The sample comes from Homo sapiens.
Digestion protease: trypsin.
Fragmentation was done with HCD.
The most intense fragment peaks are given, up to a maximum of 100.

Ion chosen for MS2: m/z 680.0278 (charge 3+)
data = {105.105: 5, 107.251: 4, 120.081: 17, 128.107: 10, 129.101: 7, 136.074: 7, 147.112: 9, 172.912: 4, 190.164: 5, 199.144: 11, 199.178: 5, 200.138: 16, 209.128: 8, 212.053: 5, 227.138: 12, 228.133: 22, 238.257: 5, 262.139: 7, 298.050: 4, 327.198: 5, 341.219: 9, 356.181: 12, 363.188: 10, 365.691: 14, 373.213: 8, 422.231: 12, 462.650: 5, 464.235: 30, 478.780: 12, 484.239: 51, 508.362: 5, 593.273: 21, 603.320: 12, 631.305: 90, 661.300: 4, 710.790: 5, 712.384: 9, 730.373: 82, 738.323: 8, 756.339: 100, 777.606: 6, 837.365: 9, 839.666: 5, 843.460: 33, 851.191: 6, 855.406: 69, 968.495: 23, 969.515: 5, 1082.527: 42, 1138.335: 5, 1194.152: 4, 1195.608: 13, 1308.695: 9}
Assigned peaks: {"756.34": "y_6", "631.31": "b_5", "730.37": "b_6", "855.41": "y_7", "484.24": "b_4", "1082.53": "y_9", "843.46": "b_7", "464.24": "y_4", "968.50": "y_8", "228.13": "internal-LN", "593.27": "y_5", "120.08": "F immonium", "200.14": "internal-LN-CO", "1195.61": "y_10", "356.18": "b_3", "227.14": "b_2", "199.14": "a_2", "363.19": "y_3", "128.11": "a_1", "1308.70": "y_11", "147.11": "y_1", "341.22": "internal-LLN", "209.13": "b_2-H2O", "738.32": "y_6-H2O", "262.14": "y_2", "136.07": "Y immonium", "129.10": "y_1-H2O"}
Top hit: (+42.01)-LAEQFVLLNLVYETTDK
Chance of being right: 0.99
Monoisotopic mass: 2037.0670 Da
Precursor mass error: -2.7 ppm
Explained intensity: 81%
Cleavages seen: 15 of 16
Organism: Homo sapiens
Neutral mass: 2037.062 Da